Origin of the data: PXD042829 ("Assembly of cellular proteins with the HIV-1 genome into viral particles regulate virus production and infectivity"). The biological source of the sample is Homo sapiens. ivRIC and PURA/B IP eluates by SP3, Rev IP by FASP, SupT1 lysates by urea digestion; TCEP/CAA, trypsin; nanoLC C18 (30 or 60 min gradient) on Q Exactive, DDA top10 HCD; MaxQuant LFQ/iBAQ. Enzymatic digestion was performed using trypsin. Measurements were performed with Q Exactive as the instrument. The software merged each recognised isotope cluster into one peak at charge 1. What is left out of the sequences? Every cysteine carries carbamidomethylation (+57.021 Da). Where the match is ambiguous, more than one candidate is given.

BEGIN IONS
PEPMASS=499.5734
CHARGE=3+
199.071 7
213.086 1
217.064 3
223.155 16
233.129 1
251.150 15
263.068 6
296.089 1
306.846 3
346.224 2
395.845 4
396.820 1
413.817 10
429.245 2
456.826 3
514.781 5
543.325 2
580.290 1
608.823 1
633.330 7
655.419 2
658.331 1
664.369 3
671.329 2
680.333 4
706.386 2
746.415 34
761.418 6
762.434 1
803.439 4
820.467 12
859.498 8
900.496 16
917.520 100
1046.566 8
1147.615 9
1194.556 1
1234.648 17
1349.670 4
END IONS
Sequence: M[Oxidation]DSTEPPYSQK[Trimethyl]R
Est. probability: 85%
Formula: C63H101N17O23S
Calculated monoisotopic mass: 1495.6977 Da
Matched intensity: 59%
Bonds covered: 6 of 11
Neutral mass: 1495.698 Da
Order not shown by the fragments: P7-R12
Fragment ions: [(820.467, "y6+"), (917.520, "y7+"), (1046.566, "y8+"), (1147.615, "y9+"), (1234.648, "y10+"), (1349.670, "y11+"), (263.068, "b2+"), (543.325, "y4-NH3+"), (706.386, "y5-NH3+"), (803.439, "y6-NH3+"), (900.496, "y7-NH3+"), (514.781, "y8-H2O++"), (608.823, "y10-H2O++"), (199.071, "b2-CH4SO+")]